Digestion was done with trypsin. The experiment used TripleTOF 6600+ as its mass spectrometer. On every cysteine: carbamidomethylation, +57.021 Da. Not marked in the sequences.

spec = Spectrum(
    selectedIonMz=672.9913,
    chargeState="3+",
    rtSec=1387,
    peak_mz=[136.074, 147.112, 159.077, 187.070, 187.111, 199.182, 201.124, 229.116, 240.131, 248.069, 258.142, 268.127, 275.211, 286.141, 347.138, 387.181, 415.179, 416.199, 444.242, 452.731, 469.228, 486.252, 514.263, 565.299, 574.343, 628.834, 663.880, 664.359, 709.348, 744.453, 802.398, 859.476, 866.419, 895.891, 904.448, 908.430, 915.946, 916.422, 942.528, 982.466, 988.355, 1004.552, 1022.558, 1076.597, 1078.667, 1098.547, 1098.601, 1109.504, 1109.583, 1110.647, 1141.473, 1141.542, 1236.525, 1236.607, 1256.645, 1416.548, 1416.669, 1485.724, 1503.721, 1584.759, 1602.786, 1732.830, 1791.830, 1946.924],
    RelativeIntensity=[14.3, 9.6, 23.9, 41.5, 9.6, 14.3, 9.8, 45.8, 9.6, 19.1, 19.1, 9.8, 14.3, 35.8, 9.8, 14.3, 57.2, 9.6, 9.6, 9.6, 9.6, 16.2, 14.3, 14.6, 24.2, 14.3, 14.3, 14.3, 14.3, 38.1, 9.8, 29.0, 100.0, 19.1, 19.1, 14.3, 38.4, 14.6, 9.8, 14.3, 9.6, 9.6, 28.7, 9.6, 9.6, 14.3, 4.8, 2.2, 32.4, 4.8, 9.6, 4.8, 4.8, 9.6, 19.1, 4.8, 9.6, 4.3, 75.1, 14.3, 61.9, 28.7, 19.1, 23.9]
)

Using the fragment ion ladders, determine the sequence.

The precursor has m/z 672.9913 and charge 3+, which gives a neutral mass of 2015.952 Da.

The y series goes from the C-terminus, and its starting value is water plus a proton (19.018):
y1 147.112: +128.094 = K
y2 275.211: +128.099 = K
y(n) 744.453: +469.242 = an unassigned stretch
y(n) 859.476: +115.023 = D
y(n) 1022.558: +163.082 = Y
y(n) 1109.583: +87.025 = S
y(n) 1256.645: +147.062 = F
y(n) 1416.669: +160.024 = C(+57.02)
y(n) 1503.721: +87.052 = S
y(n) 1602.786: +99.065 = V
The gap from the last y ion to the whole peptide (MH+) is 414.17, which corresponds to an unassigned stretch

The b ladder begins at 1.007 (a proton) and is read from the N-terminus:
b(n) 187.070: +186.063 = tentatively W, or A + D, or E + G, order unknown
b(n) 286.141: +99.071 = V
b(n) 415.179: +129.038 = E

From these steps alone: {186.063}VEVSCFSYD{469.242}KK.

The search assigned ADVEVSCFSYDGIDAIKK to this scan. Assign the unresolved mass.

AD accounts for the 186.063 gap (calc. 186.064).
GIDAI accounts for the 469.242 gap (calc. 469.254).
The whole peptide comes to 2015.951 Da, against 2015.952 measured.

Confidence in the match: 0.99
What each peak is: 147.112 y1; 275.211 y2; 744.453 y7; 859.476 y8; 1022.558 y9; 1109.583 y10; 1256.645 y11; 628.834 y11++; 1416.669 y12; 1503.721 y13; 1602.786 y14; 866.419 y15++; 915.946 y16++; 187.070 b2; 286.141 b3; 415.179 b4; 1004.552 y9-H2O; 1485.724 y13-H2O; 1584.759 y14-H2O; 268.127 b3-H2O; 159.077 a2; 258.142 a3; 201.124 internal-VE-CO; 229.116 internal-VE; 248.069 internal-SC; 347.138 internal-VSC; 136.074 Y immonium